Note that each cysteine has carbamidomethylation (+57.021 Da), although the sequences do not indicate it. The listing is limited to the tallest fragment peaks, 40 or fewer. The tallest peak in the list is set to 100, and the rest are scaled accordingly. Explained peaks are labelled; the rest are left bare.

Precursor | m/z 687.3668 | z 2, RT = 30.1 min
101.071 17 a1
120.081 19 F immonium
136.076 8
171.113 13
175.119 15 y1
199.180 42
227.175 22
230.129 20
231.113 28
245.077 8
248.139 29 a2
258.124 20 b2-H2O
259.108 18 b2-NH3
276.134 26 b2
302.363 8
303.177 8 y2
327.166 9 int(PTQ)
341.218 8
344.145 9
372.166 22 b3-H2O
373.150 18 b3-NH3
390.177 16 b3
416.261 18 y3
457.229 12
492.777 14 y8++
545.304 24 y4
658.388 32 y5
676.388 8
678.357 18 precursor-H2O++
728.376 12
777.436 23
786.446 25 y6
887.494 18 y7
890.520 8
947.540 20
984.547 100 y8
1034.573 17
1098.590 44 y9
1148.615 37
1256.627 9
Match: QFNPTQIELQR
Chance of being right: 0.99
Next best: none in contention
Molecular formula: C60H96N18O19 | Theoretical neutral mass: 1372.7099 Da | Cleavages seen: 9 of 10 | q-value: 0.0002 | Source protein: D-alanyl-D-alanine carboxypeptidase (dacB, A0A128MI71) | Protein positions: 490-500 | Protein's organism: Legionella pneumophila | Precursor neutral mass: 1372.719 Da | Peptide ends: one end was not made by the enzyme | Stretches of unproven order: Q1-F2

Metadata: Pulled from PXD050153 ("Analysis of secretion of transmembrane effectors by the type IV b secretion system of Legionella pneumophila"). The sample was taken from Legionella pneumophila. Enzymatic digestion was performed using trypsin. Measured on Q Exactive (HCD).